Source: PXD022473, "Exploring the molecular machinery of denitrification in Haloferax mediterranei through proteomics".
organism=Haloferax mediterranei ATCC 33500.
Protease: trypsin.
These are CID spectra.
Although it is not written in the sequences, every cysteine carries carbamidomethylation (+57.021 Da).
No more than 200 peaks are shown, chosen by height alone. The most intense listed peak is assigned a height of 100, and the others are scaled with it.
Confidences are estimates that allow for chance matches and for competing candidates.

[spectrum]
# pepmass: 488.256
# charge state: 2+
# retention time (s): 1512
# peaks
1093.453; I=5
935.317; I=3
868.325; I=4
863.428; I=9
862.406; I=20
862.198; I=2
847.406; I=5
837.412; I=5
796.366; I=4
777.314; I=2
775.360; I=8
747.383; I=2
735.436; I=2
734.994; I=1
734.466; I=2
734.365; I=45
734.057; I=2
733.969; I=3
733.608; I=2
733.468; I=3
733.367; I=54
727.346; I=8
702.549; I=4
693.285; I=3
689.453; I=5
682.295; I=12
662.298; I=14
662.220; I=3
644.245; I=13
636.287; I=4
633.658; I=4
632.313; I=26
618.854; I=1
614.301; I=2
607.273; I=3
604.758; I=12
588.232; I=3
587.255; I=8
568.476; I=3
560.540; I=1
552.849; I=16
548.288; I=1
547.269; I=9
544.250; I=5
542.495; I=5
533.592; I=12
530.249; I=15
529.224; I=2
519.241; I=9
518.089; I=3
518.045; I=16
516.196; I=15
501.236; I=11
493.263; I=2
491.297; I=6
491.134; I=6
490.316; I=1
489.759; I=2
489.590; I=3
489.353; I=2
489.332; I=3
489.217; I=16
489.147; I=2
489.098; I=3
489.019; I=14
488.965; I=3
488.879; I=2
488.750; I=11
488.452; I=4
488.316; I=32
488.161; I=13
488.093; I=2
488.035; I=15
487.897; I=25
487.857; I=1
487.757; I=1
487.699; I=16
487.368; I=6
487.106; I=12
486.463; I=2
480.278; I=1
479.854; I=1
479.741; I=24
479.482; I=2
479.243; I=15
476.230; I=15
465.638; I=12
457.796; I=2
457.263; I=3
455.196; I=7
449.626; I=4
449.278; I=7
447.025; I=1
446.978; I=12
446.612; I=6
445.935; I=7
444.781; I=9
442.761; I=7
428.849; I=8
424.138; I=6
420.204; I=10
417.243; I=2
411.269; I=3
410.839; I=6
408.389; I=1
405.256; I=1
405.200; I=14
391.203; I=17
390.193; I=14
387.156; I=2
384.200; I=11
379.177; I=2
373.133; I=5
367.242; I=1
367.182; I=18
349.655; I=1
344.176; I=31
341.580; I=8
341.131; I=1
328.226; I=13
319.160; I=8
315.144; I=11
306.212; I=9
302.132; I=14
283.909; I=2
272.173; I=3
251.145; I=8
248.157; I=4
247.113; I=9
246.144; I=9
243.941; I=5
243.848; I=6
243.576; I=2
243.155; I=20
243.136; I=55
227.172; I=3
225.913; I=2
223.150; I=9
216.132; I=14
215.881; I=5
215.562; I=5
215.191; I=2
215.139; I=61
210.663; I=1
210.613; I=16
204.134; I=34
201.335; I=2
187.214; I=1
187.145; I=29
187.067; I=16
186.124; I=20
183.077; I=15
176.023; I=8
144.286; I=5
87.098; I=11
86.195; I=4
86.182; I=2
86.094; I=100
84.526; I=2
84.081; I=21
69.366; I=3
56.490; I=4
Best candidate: IETLEADGK, probability 99%
Formula: C41H70N10O17
Monoisotopic mass: 974.4920 Da
Protein match: Glycerol kinase (glpK, I3R4Z8)
Neutral mass: 974.497 Da
Marked peaks:
mz,ion
204.13,y2
319.16,y3
390.19,y4
519.24,y5
632.31,y6
733.37,y7
367.18,y7^2+
862.41,y8
243.14,b2
344.18,b3
457.26,b4
186.12,y2-H2O
302.13,y3-NH3
501.24,y5-H2O
614.30,y6-H2O
215.14,a2
479.24,parent-H2O^2+
479.74,parent-NH3^2+
373.13,internal EADG
84.08,immonium K-NH3
86.09,immonium L/I
87.10,immonium L/I iso1